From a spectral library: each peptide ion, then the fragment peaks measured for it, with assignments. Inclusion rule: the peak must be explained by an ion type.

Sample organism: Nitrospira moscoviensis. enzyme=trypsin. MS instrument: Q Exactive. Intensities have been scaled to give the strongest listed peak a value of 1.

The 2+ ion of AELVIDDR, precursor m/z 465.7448
72.081 | 0.197 imm(V)
84.044 | 0.030 imm(E-H2O)
86.096 | 1.000 imm(L/I)
102.055 | 0.176 imm(E)
112.087 | 0.028 imm(R-NH3)
158.091 | 0.048 y1-NH3
173.091 | 0.522 a2
175.118 | 0.394 y1
185.164 | 0.198 int(LV-CO)
201.086 | 0.688 b2
213.158 | 0.094 int(LV)
215.137 | 0.099 int(EL-CO)
243.132 | 0.086 int(EL)
273.118 | 0.028 y2-NH3
290.144 | 0.547 y2
314.169 | 0.189 b3
388.145 | 0.039 y3-NH3
405.170 | 0.110 y3
518.253 | 0.380 y4
617.321 | 0.246 y5
730.404 | 0.233 y6
How sure: very strong, 99%

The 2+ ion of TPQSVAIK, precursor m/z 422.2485
70.066 | 0.570 imm(P)
72.081 | 0.238 imm(V)
74.060 | 0.155 a1
84.045 | 0.083 imm(Q-NH3)
84.081 | 0.177 imm(K-NH3)
86.097 | 1.000 imm(L/I)
101.071 | 0.111 imm(Q)
129.102 | 0.309 y1-H2O
130.086 | 0.169 y1-NH3
147.112 | 0.242 y1
171.112 | 0.146 a2
199.107 | 0.060 b2
226.118 | 0.075 int(PQ)
258.142 | 0.087 int(SVA)
331.232 | 0.048 y3
363.211 | 0.043 y7-NH3^2
371.725 | 0.285 y7^2
386.202 | 0.044 int(QSVA)
483.251 | 0.041 int(PQSVA)
517.330 | 0.068 y5
645.386 | 0.058 y6
How sure: very strong, 99%

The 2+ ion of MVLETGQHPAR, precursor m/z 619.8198
86.097 | 0.379 imm(L/I)
104.053 | 0.259 imm(M)
110.072 | 0.213 imm(H)
112.088 | 0.081 imm(R-NH3)
175.119 | 0.256 y1
203.122 | 1.000 a2
215.141 | 0.115 int(LE-CO)
231.116 | 0.631 b2
243.133 | 0.124 int(LE)
343.210 | 0.286 y3
344.207 | 0.071 b3
480.269 | 0.125 y4
665.347 | 0.183 y6
766.399 | 0.395 y7
895.434 | 0.288 y8
1008.526 | 0.349 y9
How sure: very strong, 99%

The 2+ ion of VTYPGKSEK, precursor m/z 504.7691
70.066 | 0.159 imm(P)
72.081 | 0.511 imm(V)
84.081 | 0.212 imm(K-NH3)
129.102 | 0.175 y1-H2O
130.086 | 0.041 y1-NH3
136.075 | 1.000 imm(Y)
147.112 | 0.073 y1
173.128 | 0.313 a2
183.112 | 0.150 b2-H2O
186.122 | 0.049 int(GK)
201.122 | 0.248 b2
283.175 | 0.177 int(PGK)
314.174 | 0.055 y6-H2O^2
323.180 | 0.217 y6^2
346.175 | 0.049 b3-H2O
363.185 | 0.075 y3
370.207 | 0.047 int(PGKS)
404.712 | 0.083 y7^2
491.280 | 0.031 y4
499.248 | 0.093 int(PGKSE)
548.302 | 0.103 y5
627.342 | 0.058 y6-H2O
645.354 | 0.691 y6
808.415 | 0.153 y7
909.464 | 0.051 y8
How sure: very strong, 99%